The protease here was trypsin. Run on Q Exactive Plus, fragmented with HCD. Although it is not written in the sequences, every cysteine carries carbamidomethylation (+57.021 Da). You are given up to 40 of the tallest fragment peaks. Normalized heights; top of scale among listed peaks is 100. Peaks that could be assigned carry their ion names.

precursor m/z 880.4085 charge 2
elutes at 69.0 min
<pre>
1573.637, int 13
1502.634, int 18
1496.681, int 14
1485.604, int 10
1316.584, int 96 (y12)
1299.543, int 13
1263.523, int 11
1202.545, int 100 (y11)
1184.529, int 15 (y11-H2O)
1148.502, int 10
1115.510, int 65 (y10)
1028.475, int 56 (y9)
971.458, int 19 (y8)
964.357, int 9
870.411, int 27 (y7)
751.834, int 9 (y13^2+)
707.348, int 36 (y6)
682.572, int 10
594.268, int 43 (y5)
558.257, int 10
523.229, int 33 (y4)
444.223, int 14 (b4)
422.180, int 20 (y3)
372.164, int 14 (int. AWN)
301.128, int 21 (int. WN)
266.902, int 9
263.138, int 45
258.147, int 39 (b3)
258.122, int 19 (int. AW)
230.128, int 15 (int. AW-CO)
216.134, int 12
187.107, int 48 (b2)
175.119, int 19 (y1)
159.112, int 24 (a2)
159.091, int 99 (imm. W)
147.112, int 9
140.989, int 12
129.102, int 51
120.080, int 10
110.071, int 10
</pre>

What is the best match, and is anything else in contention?
1) SVAWNSSGTYLATCSR (99%)

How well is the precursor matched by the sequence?
The m/z should be 880.4070 in theory, so the error is +1.7 ppm.

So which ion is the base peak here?
Peak at m/z 1202.545, assigned y11: the last 11 residues (SSGTYLATCSR), charge 1+.